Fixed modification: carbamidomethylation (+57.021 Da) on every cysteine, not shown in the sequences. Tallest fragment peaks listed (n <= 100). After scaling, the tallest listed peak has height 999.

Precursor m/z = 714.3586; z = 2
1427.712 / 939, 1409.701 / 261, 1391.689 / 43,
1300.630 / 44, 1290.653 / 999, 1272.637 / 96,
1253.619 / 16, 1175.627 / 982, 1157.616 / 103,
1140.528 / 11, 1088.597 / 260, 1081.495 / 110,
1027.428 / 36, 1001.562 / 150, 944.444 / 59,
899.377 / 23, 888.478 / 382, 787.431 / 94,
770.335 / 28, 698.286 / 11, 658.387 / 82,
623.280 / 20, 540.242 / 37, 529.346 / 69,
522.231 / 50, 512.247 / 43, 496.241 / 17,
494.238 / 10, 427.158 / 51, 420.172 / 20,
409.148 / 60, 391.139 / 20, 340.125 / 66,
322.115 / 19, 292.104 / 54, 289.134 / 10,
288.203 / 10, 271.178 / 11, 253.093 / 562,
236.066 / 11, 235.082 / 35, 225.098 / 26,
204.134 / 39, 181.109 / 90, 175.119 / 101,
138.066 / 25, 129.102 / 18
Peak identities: 175.119 (y1) | 225.098 (a2) | 235.082 (b2-H2O) | 253.093 (b2) | 271.178 (y2-NH3) | 288.203 (y2) | 322.115 (b3-H2O) | 340.125 (b3) | 409.148 (b4-H2O) | 427.158 (b4) | 512.247 (a5) | 522.231 (b5-H2O) | 529.346 (y4) | 540.242 (b5) | 623.280 (b6-H2O) | 658.387 (y5) | 770.335 (b7) | 787.431 (y6) | 888.478 (y7) | 899.377 (b8) | 1001.562 (y8) | 1027.428 (b9) | 1088.597 (y9) | 1157.616 (y10-H2O) | 1175.627 (y10) | 1272.637 (y11-H2O) | 1290.653 (y11) | 1427.712 (prec)
Peptide matches:
- HDSSITEEQLLR (prob. 99%)
Modified residues: none
Calculated mass: 1426.7052 Da
Precursor error: -1.8 ppm
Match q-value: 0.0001
Source protein: methenyltetrahydrofolate cyclohydrolase (LOC113503426, A0A7E5WKH7)
Location: 102-113
Species: Trichoplusia ni
Observed mass: 1426.703 Da
Order not fixed by the main ion series: none

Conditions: Organisms in this study: Spodoptera frugiperda and Trichoplusia ni. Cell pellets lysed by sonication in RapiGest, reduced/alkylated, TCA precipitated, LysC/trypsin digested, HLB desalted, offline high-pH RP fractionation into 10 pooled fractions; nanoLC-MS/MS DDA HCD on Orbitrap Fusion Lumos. Recorded for this sample: strain: High Five; material: cells; extract: tryptic peptides, high pH reversed-phase prefractionated; method: MaxQuant Andromeda peak list, HCD FTMS. Proteins were digested with trypsin. Charge deconvolution was applied to those fragments whose charge was readable.